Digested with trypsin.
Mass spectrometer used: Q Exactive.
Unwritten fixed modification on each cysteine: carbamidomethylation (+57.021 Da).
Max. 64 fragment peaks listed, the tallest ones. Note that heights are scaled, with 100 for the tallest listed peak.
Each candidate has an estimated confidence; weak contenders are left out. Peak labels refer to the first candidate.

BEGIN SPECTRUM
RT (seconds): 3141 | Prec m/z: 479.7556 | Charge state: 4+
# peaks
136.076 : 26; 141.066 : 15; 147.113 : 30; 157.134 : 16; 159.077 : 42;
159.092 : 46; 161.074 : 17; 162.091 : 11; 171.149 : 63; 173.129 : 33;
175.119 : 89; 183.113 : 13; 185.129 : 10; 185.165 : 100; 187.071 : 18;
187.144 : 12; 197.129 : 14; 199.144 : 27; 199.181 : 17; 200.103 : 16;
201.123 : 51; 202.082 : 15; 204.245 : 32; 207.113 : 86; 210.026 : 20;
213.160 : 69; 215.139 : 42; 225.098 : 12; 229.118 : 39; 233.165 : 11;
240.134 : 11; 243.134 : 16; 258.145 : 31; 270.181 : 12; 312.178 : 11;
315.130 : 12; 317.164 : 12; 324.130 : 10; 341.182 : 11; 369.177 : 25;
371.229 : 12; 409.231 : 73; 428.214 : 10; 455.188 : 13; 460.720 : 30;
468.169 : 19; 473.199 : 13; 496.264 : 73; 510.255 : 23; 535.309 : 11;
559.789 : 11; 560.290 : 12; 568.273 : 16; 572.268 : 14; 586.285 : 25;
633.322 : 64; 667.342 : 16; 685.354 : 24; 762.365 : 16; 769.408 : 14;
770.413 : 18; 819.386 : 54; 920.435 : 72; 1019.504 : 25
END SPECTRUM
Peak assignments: 141.066 [internal TG-H2O] | 159.077 [internal TG] | 171.149 [internal VV-CO] | 175.119 [y1] | 185.165 [internal VL-CO] | 187.071 [internal DA] | 199.144 [internal VV] | 200.103 [internal AQ] | 201.123 [a2] | 213.160 [internal VL] | 225.098 [internal HS] | 229.118 [b2] | 240.134 [internal TGV-H2O] | 258.145 [internal TGV] | 270.181 [internal GVL] | 312.178 [y2] | 315.130 [internal DAQ] | 317.164 [y5++] | 324.130 [internal GEH] | 371.229 [internal TGVL] | 409.231 [y3] | 428.214 [b4] | 460.720 [y8++] | 496.264 [y4] | 510.255 [y9++] | 559.789 [y10++] | 560.290 [y10++ 13C] | 568.273 [b6-H2O] | 586.285 [b6] | 633.322 [y5] | 667.342 [b7-H2O] | 685.354 [b7] | 762.365 [y6] | 819.386 [y7] | 920.435 [y8] | 1019.504 [y9]
Interpretation: IDAQTGVLVVTGEHSPHR (0.99)
Modifications: none | Error: +1.1 ppm | Explained intensity: 66% | Bond coverage: 14 of 17 | Measured neutral mass: 1914.993 Da